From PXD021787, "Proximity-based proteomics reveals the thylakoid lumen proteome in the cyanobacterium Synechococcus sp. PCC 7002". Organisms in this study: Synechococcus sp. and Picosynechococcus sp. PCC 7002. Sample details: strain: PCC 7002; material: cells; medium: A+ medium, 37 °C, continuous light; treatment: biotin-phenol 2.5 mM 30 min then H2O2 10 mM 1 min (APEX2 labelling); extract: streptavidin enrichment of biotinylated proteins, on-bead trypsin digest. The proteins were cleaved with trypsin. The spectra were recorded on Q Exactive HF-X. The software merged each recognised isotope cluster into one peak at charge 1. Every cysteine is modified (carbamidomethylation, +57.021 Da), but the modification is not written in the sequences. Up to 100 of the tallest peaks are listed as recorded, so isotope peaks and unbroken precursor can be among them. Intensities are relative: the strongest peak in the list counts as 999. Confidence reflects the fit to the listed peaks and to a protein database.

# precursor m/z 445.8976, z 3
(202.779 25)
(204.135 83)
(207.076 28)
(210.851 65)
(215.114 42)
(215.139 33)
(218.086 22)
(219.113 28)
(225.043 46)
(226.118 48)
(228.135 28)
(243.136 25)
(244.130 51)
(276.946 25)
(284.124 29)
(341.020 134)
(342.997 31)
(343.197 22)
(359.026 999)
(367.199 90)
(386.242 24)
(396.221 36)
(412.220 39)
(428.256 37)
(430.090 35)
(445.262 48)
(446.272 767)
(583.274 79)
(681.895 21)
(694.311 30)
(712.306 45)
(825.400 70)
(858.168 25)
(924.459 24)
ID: PADKVLESEYGK
Conf.: very strong
PTMs: none | Matched intensity: 14% | Backbone bonds with an ion: 6 of 11 | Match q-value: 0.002 | Observed mass: 1334.671 Da | Specificity: one end was not made by the enzyme | Residues the ladder does not order: P1-D3, L6-E7, S8-E9, G11-K12
Ions assigned:
m/z 204.14: y2
m/z 367.20: y3
m/z 583.27: y5
m/z 825.40: y7
m/z 284.12: b3
m/z 412.22: b4
m/z 694.31: y6-18
m/z 343.20: internal DKV